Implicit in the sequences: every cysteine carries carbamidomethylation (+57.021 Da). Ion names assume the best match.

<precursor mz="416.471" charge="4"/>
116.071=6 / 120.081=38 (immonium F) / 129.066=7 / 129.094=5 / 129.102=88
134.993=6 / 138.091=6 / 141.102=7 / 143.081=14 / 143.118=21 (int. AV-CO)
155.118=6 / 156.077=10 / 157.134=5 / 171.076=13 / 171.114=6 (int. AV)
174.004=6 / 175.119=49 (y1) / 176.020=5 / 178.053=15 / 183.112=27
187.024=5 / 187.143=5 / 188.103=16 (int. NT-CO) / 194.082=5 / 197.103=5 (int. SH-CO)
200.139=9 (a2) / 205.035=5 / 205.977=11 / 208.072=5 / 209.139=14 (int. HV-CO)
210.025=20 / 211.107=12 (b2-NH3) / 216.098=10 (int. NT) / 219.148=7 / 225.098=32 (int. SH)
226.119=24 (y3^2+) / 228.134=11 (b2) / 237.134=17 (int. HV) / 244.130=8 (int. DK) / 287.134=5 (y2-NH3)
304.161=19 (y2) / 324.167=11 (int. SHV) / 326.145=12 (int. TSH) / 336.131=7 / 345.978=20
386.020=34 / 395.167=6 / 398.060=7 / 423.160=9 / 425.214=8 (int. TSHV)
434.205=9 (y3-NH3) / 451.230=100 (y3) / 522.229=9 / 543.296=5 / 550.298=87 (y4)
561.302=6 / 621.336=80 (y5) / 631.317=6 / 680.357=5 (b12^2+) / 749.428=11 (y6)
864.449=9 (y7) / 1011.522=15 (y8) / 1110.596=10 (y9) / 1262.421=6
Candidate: LNTSHVFDKAVFER, probability 99%
Mods: none
Formula: C75H115N21O22
Matched intensity: 62%
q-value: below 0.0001
Taxon: Leishmania tarentolae
Measured neutral mass: 1661.855 Da

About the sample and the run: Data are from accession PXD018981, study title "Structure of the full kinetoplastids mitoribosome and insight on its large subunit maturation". The study's record names Leishmania tarentolae and Trypanosoma cruzi cruzi. The peptides come from proteins digested with trypsin. Acquisition instrument: Q Exactive.